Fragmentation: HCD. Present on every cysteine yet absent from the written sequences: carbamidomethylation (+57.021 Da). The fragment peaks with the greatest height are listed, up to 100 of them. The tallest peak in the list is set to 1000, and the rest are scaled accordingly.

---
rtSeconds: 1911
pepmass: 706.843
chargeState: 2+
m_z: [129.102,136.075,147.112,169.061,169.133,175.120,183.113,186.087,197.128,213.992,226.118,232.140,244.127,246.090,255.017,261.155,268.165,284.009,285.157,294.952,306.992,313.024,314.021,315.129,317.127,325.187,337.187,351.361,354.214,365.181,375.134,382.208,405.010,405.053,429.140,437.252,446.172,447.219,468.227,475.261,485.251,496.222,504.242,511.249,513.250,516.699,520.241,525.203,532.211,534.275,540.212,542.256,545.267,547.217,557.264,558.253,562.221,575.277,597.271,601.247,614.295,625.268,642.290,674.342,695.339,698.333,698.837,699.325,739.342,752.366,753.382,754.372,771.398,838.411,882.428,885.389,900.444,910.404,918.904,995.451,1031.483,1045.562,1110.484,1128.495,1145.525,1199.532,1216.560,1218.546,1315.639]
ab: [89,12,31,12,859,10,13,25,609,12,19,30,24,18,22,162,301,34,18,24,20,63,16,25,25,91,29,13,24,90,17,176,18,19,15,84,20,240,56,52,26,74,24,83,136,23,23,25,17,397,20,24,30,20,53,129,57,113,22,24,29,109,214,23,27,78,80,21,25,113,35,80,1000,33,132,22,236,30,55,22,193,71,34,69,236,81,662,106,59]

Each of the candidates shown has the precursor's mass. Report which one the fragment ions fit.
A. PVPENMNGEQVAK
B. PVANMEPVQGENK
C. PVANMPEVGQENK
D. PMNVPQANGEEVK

Candidate B: PVANMEPVQGENK. The number of matched b and y ions is 4 for A, 18 for B, 15 for C and 2 for D.

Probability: 0.99
Fragment annotation: 129.102 -> y1-H2O, 147.112 -> y1, 169.133 -> a2, 186.087 -> int AN, 197.128 -> b2, 244.127 -> y2-NH3, 246.090 -> int NM, 261.155 -> y2, 268.165 -> b3, 285.157 -> int VAN, 315.129 -> int QGE, 317.127 -> int ANM, 325.187 -> int PVQ, 354.214 -> a4, 365.181 -> b4-NH3, 375.134 -> int NME, 382.208 -> b4, 446.172 -> int ANME, 447.219 -> y4, 485.251 -> a5, 496.222 -> b5-NH3, 511.249 -> int PVQGE, 513.250 -> b5, 557.264 -> y5-H2O, 558.253 -> y5-NH3, 575.277 -> y5, 614.295 -> a6, 625.268 -> b6-NH3, 642.290 -> b6, 674.342 -> y6, 698.333 -> p-NH3++, 698.837 -> p-NH3++ isotope, 739.342 -> b7, 753.382 -> y7-H2O, 754.372 -> y7-NH3, 771.398 -> y7, 838.411 -> b8, 882.428 -> y8-H2O, 900.444 -> y8, 1031.483 -> y9, 1128.495 -> y10-NH3, 1145.525 -> y10, 1199.532 -> y11-NH3, 1216.560 -> y11, 1315.639 -> y12